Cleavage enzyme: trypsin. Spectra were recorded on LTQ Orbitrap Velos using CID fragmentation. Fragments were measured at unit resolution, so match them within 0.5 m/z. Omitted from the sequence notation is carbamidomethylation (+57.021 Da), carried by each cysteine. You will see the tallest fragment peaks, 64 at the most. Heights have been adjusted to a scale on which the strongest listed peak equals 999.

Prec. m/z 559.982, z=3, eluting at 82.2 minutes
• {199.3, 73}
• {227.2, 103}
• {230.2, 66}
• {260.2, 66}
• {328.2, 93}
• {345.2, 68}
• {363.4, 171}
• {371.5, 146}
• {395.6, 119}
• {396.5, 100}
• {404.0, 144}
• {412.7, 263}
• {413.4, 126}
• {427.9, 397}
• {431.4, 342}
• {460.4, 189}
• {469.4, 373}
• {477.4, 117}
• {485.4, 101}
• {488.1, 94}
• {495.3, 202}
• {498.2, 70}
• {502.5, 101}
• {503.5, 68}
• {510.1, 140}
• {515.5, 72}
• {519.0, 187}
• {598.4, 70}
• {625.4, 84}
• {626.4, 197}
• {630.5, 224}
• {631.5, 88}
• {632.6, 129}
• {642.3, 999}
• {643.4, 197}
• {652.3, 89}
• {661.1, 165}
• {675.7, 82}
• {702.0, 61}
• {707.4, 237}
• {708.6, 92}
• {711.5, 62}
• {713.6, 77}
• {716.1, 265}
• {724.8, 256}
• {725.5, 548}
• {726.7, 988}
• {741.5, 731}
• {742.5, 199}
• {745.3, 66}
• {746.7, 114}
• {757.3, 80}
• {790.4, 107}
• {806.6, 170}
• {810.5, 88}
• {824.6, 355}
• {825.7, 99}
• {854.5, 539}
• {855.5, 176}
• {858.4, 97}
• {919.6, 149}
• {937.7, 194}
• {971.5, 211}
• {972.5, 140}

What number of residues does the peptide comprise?
It has 15 residues.

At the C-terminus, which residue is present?
Asparagine (N).

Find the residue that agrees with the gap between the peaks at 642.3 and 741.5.
A residue mass of 99.1, that of valine (V), matches the observed gap of 99.2.

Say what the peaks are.
230.2: y2 +PN | 495.3: y4 +HQ | 642.3: y5 +F | 741.5: y6 +V | 371.5: y6++ | 854.5: y7 +I | 427.9: y7++ | 477.4: y8++ +V | 632.6: y11++ +PNV | 726.7: y13++ +TS | 227.2: b2 +IL | 328.2: b3 +T | 626.4: b6 +SPN | 725.5: b7 +V | 363.4: b7++ | 824.6: b8 +V | 937.7: b9 +I | 469.4: b9++ | 519.0: b10++ +V | 661.1: b12++ +FH | 404.0: b8-H2O++ | 919.6: b9-H2O | 460.4: b9-H2O++ | 510.1: b10-H2O++ | 716.1: b13-H2O++ | 199.3: a2 | 598.4: a6 | 643.4: y5 M+1 | 742.5: y6 M+1 | 825.7: b8 M+1 | 855.5: y7 M+1

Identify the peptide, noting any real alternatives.
* ILTSPNVVIVFHQPN [near certain, 99%]

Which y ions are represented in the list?
y2, y4, y5, y6, y7, y8, y11 and y13.

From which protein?
Thioredoxin (trxA, Q600Q8, Mesomycoplasma hyopneumoniae), residues 16 to 30.